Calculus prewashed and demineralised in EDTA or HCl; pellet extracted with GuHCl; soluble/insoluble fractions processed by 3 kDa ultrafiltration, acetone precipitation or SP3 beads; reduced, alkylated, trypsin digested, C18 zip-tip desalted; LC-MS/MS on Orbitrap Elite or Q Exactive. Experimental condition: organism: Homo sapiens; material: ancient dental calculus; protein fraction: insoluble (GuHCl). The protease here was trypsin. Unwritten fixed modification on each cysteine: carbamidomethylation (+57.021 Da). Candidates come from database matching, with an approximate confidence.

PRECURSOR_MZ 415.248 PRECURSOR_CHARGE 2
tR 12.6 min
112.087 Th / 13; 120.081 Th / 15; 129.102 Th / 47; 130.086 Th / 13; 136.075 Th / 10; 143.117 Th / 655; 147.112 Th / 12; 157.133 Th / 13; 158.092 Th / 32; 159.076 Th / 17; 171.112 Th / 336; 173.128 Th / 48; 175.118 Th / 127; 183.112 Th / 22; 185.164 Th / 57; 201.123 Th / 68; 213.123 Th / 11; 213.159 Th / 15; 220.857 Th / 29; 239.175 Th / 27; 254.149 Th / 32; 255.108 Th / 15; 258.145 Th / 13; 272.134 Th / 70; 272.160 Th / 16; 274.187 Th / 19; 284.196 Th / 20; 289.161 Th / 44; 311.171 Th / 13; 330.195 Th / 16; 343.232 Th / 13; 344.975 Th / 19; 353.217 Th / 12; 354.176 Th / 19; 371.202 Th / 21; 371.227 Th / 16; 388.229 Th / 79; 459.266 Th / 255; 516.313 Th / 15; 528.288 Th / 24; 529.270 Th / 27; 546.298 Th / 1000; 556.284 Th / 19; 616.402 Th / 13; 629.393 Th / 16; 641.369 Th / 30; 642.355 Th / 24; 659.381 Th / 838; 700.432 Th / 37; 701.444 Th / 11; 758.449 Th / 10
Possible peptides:
- AVISAVNR (confident)
Elemental formula: C35H64N12O11
Theoretical neutral mass: 828.4818 Da
Explained intensity: 91%
Backbone bonds with an ion: 7 of 7
Precursor neutral mass: 828.481 Da
Ions assigned:
immonium R-NH3 112.087
a2 143.117
y1-NH3 158.092
int. SA 159.076
b2 171.112
int. IS-CO 173.128
y1 175.118
int. IS-H2O 183.112
int. VI-CO 185.164
int. IS 201.123
int. VI 213.159
int. ISA-H2O 254.149
int. SAV 258.145
y2-NH3 272.134
int. ISA 272.160
b3 284.196
y2 289.161
y6++ 330.195
a4 343.232
b4-H2O 353.217
y3-NH3 371.202
b4 371.227
y3 388.229
y4 459.266
y5-H2O 528.288
y5-NH3 529.270
y5 546.298
y6-H2O 641.369
y6-NH3 642.355
y6 659.381
y7 758.449